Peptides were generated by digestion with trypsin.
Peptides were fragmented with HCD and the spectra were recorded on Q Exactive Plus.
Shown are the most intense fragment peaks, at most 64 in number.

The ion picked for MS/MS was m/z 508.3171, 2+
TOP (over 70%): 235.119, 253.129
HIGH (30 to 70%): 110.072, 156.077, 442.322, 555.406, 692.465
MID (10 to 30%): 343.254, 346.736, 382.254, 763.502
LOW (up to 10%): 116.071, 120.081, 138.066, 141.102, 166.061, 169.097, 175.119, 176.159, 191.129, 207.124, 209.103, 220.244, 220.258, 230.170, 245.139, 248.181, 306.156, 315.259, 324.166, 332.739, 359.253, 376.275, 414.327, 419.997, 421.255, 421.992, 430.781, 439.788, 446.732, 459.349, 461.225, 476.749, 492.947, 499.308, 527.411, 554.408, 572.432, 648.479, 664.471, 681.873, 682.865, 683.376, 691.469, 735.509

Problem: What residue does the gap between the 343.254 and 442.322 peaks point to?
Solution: It works out to 99.068, which fits valine (V) (residue mass 99.068).

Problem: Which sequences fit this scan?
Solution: (tmt)-LVIHAPH (confident)

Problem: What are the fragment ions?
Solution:
mz,ion
110.072,immonium H
138.066,y1-H2O+
141.102,internal AP-CO
156.077,y1+
169.097,internal AP
209.103,internal HA
230.170,intact tag
235.119,y2-H2O+
253.129,y2+
306.156,y3-H2O+
315.259,a1+
324.166,y3+
343.254,b1+
346.736,b4++
382.254,b5++
414.327,a2+
421.255,internal VIHA
430.781,b6++
442.322,b2+
461.225,y4+
499.308,precursor-H2O++
527.411,a3+
555.406,b3+
664.471,a4+
692.465,b4+
735.509,a5+
763.502,b5+

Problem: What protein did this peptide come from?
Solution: Sulfide/dihydroorotate dehydrogenase-like FAD/NAD-binding protein (DQK91_19930, A0A6P1ZEJ7), residues 25 to 31.

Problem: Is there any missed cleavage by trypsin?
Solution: No, none.

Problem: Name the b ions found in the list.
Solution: b1, b2, b3, b4, b5 and b6.